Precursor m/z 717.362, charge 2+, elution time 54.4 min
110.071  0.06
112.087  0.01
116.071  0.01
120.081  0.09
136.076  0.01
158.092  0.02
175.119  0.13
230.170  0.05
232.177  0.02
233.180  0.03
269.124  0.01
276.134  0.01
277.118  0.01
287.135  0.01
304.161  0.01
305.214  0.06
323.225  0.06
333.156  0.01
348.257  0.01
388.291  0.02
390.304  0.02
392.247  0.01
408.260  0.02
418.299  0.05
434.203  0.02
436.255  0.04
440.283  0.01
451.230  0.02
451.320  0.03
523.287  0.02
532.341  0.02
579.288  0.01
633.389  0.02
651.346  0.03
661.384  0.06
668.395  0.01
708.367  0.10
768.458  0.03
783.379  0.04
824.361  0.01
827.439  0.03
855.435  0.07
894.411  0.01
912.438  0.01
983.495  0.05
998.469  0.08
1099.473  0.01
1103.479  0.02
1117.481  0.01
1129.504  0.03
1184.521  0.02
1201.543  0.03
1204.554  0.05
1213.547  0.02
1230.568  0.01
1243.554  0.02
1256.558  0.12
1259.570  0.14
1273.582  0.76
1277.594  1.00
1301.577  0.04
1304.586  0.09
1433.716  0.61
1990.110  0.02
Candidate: [TMTpro]-MSQGFQFER
Conf.: 99%
Elemental formula: C57[13C]7H97N15[15N]2O18S | Calculated monoisotopic mass: 1432.7094 Da | Matched intensity: 33% | Backbone bonds with an ion: 8 of 8 | Residues whose order the peaks leave open: none
Peak labels: 112.087 = Imm-R-NH3 | 120.081 = Imm-F | 158.092 = y_1-NH3+ | 175.119 = y_1+ | 287.135 = y_2-NH3+ | 304.161 = y_2+ | 305.214 = intact tag | 408.260 = a_1+ | 434.203 = y_3-NH3+ | 436.255 = b_1+ | 451.230 = y_3+ | 523.287 = b_2+ | 579.288 = y_4+ | 651.346 = b_3+ | 708.367 = b_4+ | 783.379 = y_6+ | 827.439 = a_5+ | 855.435 = b_5+ | 894.411 = y_7-NH3+ | 983.495 = b_6+ | 998.469 = y_8+ | 1433.716 = precursor+

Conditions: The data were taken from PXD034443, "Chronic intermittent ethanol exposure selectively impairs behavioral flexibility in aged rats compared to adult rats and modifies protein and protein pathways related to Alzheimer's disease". Species sampled: Rattus norvegicus. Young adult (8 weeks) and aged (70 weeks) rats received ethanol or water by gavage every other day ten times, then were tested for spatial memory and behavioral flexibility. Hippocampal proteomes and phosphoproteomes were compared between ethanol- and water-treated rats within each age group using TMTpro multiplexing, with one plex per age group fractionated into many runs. Sample details: material: hippocampus; time: aged (70 weeks old at start); tmt mix: ethanol gavage and water gavage rats; fraction: 3. Digestion protease: trypsin. MS instrument: Q Exactive HF.